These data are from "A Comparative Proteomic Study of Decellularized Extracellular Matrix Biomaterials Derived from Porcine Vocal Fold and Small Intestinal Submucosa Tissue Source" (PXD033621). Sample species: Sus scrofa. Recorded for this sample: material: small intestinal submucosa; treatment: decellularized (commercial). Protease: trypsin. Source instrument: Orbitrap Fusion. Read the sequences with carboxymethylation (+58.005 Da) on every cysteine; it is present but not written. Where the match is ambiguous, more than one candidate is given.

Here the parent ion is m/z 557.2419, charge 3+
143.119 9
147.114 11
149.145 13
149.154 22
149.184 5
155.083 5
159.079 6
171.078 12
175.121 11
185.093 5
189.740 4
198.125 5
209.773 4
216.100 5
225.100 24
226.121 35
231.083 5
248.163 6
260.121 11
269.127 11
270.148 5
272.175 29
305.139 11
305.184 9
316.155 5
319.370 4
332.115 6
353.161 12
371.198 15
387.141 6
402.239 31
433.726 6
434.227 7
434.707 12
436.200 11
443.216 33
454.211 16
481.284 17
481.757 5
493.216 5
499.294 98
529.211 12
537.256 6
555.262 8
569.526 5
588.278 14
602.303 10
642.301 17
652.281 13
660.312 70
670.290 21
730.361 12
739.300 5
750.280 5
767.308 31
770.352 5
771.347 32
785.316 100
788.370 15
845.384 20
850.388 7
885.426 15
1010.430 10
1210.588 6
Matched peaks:
147.114,y1
248.163,y2
305.184,y3
402.239,y4
499.294,y5
660.312,y6
788.370,y7
885.426,y8
443.216,y8(2+)
225.100,b2
353.161,b3
454.211,b4
555.262,b5
670.290,b6
785.316,b7
1010.430,b9
481.284,y5-H2O
642.301,y6-H2O
770.352,y7-H2O
771.347,y7-NH3
434.707,y8-NH3(2+)
436.200,b4-H2O
269.127,b5-H2O(2+)
652.281,b6-H2O
767.308,b7-H2O
155.083,internal PG
159.079,internal GT
198.125,internal PQ-CO
216.100,internal SQ
226.121,internal PQ
332.115,internal TDD
387.141,internal PQC
Peptide: HSQTTDDPQCPPGTK (confidence 0.99)
Modified residues: only the fixed ones
Chemical formula: C67H104N20O28S
Monoisotopic mass: 1668.7050 Da
Mass error: -0.7 ppm
Intensity explained: 70%
Backbone bonds with an ion: 13 of 14
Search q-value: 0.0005
Neutral mass: 1668.704 Da
Residues whose order the peaks leave open: H1-S2